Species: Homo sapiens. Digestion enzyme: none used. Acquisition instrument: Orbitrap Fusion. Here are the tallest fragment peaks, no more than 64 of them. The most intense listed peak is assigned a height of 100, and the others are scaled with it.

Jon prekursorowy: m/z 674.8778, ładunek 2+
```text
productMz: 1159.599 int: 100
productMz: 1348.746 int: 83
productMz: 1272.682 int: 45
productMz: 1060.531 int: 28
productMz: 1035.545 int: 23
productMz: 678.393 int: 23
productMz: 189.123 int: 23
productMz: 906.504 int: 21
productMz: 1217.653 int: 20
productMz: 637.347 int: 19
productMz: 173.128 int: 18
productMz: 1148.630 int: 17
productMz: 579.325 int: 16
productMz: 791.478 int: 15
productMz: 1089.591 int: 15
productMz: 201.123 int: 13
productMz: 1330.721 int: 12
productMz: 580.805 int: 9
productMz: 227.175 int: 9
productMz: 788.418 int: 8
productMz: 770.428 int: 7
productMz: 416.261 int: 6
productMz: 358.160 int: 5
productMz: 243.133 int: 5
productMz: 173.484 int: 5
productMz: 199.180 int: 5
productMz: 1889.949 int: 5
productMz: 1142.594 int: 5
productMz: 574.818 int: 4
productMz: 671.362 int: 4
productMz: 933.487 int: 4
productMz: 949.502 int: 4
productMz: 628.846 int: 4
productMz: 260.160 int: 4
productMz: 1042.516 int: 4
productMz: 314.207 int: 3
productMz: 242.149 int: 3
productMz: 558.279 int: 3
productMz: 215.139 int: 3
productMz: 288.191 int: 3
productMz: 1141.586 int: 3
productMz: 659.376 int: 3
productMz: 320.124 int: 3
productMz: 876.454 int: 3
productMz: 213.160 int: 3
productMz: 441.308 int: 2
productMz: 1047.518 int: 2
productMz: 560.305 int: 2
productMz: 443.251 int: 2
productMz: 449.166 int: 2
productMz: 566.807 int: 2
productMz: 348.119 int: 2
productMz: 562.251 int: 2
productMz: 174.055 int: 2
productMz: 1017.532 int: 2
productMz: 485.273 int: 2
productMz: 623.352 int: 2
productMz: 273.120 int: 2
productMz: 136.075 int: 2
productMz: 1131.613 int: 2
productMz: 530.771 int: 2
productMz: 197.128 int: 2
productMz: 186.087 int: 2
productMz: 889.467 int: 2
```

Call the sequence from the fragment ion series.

With m/z 674.8778 and charge 2+, the precursor has a neutral mass of 1347.741 Da.

y series read C-terminus first; origin at water plus a proton (19.018):
y2 260.160: +241.142 = possibly L/I + Q
y3 416.261: +156.101 = R
y4 579.325: +163.064 = Y
y5 678.393: +99.068 = V
y6 791.478: +113.085 = L/I
y7 906.504: +115.026 = D
y8 1035.545: +129.041 = E
y9 1148.630: +113.085 = L/I
The whole peptide (MH+) lies 200.12 above the last y ion, matching possibly L/I + S, or T + V

b ions, from the N-terminus, starting at a proton (1.007):
b2 201.123: +200.116 = possibly L/I + S, or T + V
b3 314.207: +113.084 = L/I
b4 443.251: +129.044 = E
b5 558.279: +115.028 = D
b6 671.362: +113.083 = L/I
b7 770.428: +99.066 = V
b8 933.487: +163.059 = Y
b9 1089.591: +156.104 = R
b10 1217.653: +128.062 = Q
Difference between MH+ less water and the last b ion: 113.08 = L/I

The steps fix <gap 200.116>LEDLVYRQL, where a mass stands for residues that they leave open. L is written for L/I.

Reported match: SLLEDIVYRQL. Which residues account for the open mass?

200.116 = SL (calculated 200.116)
Its calculated mass is 1347.740 Da, and the precursor gives 1347.741.

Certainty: 99%
Interpreted peaks:
* 136.08 = imm. Y
* 173.13 = a2
* 201.12 = b2
* 242.15 = y2-H2O
* 243.13 = y2-NH3
* 260.16 = y2
* 314.21 = b3
* 358.16 = internal LED
* 416.26 = y3
* 443.25 = b4
* 558.28 = b5
* 574.82 = y9++
* 579.33 = y4
* 671.36 = b6
* 678.39 = y5
* 770.43 = b7
* 791.48 = y6
* 906.50 = y7
* 933.49 = b8
* 1017.53 = y8-H2O
* 1035.55 = y8
* 1089.59 = b9
* 1131.61 = y9-NH3
* 1148.63 = y9
* 1217.65 = b10
* 1348.75 = parent